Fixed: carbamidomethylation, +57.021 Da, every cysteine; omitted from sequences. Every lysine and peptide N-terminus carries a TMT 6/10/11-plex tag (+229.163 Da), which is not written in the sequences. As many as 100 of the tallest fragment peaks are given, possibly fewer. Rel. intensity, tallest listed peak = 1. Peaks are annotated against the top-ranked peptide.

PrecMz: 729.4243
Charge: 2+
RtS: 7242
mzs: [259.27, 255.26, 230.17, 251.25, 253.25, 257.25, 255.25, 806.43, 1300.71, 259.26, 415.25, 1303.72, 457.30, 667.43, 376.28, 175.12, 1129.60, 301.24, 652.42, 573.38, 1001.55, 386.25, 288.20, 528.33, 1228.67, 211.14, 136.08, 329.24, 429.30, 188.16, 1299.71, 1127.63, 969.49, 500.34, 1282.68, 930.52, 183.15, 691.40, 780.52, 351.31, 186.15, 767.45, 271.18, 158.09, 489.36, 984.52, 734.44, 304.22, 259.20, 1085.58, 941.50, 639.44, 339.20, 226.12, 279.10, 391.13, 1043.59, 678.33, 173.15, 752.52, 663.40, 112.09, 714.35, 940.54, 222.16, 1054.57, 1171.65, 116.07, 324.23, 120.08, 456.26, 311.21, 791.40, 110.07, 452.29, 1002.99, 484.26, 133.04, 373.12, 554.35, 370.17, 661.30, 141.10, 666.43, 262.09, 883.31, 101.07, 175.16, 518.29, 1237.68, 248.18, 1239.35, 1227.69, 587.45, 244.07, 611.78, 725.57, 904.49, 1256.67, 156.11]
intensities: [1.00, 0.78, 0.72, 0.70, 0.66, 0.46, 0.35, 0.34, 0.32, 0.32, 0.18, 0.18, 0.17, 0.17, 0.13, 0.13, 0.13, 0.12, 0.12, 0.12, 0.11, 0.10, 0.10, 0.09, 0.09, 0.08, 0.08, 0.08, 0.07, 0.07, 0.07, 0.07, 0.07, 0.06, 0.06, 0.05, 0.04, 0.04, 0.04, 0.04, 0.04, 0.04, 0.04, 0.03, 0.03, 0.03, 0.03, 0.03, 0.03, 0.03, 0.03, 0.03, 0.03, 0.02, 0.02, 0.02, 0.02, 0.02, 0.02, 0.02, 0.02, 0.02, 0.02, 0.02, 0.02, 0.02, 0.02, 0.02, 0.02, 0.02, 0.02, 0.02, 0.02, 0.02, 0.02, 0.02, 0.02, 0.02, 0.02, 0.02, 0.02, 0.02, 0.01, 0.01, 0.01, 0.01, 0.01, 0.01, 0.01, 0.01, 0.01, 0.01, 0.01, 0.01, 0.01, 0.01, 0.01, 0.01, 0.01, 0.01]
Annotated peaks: 175.12 y1 +R, 288.20 y2 +L, 518.29 y4 +TE, 678.33 y5 +C, 791.40 y6 +I, 904.49 y7 +L, 1001.55 y8 +P, 1129.60 y10 +GA, 329.24 b1 +V, 457.30 b3 +GA, 554.35 b4 +P, 667.43 b5 +L, 780.52 b6 +I, 940.54 b7 +C, 158.09 y1-NH3, 271.18 y2-NH3, 661.30 y5-NH3, 984.52 y8-NH3, 1054.57 y9-H2O, 301.24 a1, 429.30 a3, 639.44 a5, 752.52 a6, 112.09 R-NH3 immonium, 133.04 C(cam) immonium, 230.17 cleaved tag
Top candidate: VGAPLICTELR (0.90)
Mods: only the fixed ones
Theoretical neutral mass: 1456.8275 Da
Precursor mass error: +4.5 ppm
Intensity explained: 22%
Bond coverage: 8 of 10
Protein match: long-chain-fatty-acid--CoA ligase (MGAL_10B058556, A0A8B6EWM2)
Residues: 447-457

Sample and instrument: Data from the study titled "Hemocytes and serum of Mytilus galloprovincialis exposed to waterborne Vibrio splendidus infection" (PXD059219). organism=Mytilus galloprovincialis. Mediterranean mussels were challenged with waterborne Vibrio splendidus for 24 hours and hemolymph proteomes were compared with unchallenged controls. Hemocytes and serum were analysed separately, each as a TMT 10-plex of 5 control and 5 infected pools, fractionated into 8 high-pH fractions. Experimental condition: run type: fraction series; material: hemocytes; tmt mix: 5 control and 5 Vibrio splendidus infected pools; fraction: high pH fraction 6. The digesting enzyme was trypsin. Instrument: LTQ Orbitrap Elite.